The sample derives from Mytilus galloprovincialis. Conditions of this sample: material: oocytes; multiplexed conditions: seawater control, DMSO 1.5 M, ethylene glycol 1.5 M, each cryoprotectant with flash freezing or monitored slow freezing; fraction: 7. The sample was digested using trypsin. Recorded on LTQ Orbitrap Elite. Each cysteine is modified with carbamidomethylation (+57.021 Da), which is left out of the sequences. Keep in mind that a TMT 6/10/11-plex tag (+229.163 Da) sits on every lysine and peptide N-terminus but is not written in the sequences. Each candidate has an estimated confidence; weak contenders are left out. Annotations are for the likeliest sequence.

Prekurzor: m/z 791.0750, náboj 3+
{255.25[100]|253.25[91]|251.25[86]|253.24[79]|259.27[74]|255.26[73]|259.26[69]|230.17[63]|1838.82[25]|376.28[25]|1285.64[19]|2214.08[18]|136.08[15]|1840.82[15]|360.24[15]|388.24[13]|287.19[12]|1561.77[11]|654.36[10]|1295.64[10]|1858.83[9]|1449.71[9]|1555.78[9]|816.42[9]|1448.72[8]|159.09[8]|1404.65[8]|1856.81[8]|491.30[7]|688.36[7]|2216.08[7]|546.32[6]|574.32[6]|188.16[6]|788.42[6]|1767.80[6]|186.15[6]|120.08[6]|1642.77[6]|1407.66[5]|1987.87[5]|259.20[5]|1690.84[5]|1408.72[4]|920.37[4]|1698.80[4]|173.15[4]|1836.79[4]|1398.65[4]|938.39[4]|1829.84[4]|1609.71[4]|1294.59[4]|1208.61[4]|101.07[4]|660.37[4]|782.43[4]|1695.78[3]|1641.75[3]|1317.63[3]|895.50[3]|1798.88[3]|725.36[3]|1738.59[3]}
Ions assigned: -
Possible sequences: unknown
Measured neutral mass: 2370.203 Da